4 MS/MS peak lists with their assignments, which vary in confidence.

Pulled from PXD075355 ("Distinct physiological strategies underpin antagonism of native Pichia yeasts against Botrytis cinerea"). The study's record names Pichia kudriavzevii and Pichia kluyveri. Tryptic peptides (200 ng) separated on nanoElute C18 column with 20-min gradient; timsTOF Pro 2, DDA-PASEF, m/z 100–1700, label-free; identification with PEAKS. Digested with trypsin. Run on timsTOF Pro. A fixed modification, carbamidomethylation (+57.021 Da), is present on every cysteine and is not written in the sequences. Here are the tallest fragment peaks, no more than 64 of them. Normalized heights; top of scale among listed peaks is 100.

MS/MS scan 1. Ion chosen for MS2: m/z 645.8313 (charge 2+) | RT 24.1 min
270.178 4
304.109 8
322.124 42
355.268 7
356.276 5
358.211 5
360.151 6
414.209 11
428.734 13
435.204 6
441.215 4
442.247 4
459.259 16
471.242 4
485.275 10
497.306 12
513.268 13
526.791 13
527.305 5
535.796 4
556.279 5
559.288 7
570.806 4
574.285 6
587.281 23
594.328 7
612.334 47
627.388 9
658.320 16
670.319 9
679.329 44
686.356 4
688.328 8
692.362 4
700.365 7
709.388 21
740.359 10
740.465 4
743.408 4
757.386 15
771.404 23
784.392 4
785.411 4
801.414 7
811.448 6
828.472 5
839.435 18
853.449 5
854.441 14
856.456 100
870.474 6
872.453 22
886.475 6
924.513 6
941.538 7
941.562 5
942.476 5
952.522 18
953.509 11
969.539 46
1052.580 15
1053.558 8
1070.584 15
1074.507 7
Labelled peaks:
* 270.178 = b(3)+
* 304.109 = y(3)-H2O+
* 322.124 = y(3)+
* 358.211 = internal PFI
* 435.204 = y(4)+
* 459.259 = internal PFIT
* 497.306 = b(5)+
* 594.328 = b(6)-H2O+
* 612.334 = b(6)+
* 679.329 = y(6)+
* 692.362 = b(7)-NH3+
* 709.388 = b(7)+
* 839.435 = b(8)-NH3+
* 856.456 = b(8)+
* 941.538 = a(9)+
* 952.522 = b(9)-NH3+
* 969.539 = b(9)+
* 1052.580 = b(10)-H2O+
* 1053.558 = b(10)-NH3+
* 1070.584 = b(10)+
* 1074.507 = y(10)-H2O+
Best match: VVAINDPFITSD
How sure: 0.99
Error: -1.8 ppm
Bonds covered: 7 of 11
Protein match: Glyceraldehyde-3-phosphate dehydrogenase (DAPK24_000430, A0AAV5QXE4)

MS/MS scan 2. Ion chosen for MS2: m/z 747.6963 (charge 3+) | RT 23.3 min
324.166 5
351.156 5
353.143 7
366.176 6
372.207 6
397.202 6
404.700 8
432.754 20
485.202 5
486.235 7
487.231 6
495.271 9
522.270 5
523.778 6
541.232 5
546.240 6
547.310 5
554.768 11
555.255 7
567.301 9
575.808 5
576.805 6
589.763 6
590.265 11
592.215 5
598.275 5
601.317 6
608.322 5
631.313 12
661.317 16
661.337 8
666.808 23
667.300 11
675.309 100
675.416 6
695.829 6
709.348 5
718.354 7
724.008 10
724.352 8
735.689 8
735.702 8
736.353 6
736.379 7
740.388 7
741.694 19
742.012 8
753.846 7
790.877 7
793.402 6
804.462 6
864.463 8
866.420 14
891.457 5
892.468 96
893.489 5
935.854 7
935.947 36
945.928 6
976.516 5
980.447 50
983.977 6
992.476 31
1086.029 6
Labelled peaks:
* 366.176 = internal DLH
* 397.202 = b(7)++
* 404.700 = y(7)++
* 485.202 = internal PGSQN[Deamidated]
* 486.235 = b(4)+
* 495.271 = b(9)++
* 523.778 = b(10)++
* 546.240 = y(10)-NH3++
* 567.301 = b(11)++
* 589.763 = y(11)-NH3++
* 598.275 = y(11)++
* 631.313 = b(12)++
* 661.317 = y(6)+
* 675.309 = y(13)++
* 718.354 = b(6)-H2O+
* 736.379 = b(6)+
* 741.694 = p-H2O+++
* 742.012 = p-NH3+++
* 790.877 = b(15)++
* 793.402 = b(7)+
* 892.468 = b(8)+
* 935.947 = y(18)++
* 980.447 = y(9)+
* 983.977 = y(19)-NH3++
* 992.476 = y(19)++
Best match: AWIDLHGVPGSQN[Deamidated]GFDNSGLR
How sure: 0.95
Error: +2.7 ppm
Bonds covered: 12 of 20

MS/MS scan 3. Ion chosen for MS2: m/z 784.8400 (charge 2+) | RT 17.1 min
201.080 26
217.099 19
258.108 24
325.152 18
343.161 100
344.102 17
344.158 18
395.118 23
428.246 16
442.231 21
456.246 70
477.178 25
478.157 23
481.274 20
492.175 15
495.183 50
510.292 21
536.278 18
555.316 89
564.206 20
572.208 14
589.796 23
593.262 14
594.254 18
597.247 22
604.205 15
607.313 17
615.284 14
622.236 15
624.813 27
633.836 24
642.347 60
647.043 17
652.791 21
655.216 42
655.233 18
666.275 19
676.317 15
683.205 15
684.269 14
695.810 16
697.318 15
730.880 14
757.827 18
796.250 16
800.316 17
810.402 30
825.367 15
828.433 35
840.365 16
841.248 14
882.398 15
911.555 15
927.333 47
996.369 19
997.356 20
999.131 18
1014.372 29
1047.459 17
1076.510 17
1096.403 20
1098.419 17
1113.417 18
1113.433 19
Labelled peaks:
* 325.152 = b(3)-H2O+
* 343.161 = b(3)+
* 456.246 = b(4)+
* 477.178 = y(4)-H2O+
* 478.157 = y(4)-NH3+
* 495.183 = y(4)+
* 555.316 = b(5)+
* 642.347 = b(6)+
* 655.216 = y(5)+
* 810.402 = b(8)-NH3+
* 927.333 = y(8)+
* 1014.372 = y(9)+
* 1096.403 = y(10)-NH3+
* 1113.433 = y(10)+
Best match: DLNIVSNASCTTNC
How sure: 0.55

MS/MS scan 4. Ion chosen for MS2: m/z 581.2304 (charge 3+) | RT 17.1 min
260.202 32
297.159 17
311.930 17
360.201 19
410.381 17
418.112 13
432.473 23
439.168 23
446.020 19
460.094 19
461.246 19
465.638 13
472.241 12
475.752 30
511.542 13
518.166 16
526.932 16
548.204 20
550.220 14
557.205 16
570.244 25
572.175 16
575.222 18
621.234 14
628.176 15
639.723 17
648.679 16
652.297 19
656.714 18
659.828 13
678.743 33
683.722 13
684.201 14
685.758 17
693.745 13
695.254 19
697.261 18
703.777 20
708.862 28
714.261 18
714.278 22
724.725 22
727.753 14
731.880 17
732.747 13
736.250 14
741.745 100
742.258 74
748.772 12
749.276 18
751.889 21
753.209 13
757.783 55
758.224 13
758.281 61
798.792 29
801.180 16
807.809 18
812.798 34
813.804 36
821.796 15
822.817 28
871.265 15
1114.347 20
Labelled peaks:
* 260.202 = y(2)+
* 297.159 = b(3)-H2O+
* 472.241 = y(4)-H2O+
* 575.222 = p-H2O+++
* 621.234 = y(10)++
* 678.743 = y(11)++
* 714.261 = y(12)++
* 748.772 = y(13)-H2O++
* 749.276 = y(13)-NH3++
* 757.783 = y(13)++
* 758.281 = y(13)++ M+1
* 812.798 = y(14)-H2O++
* 821.796 = y(14)++
Best match: VQSADYFACGDDDIK and a calcium ion in place of two protons (+37.947 Da), position not fixed by the fragments
How sure: 0.40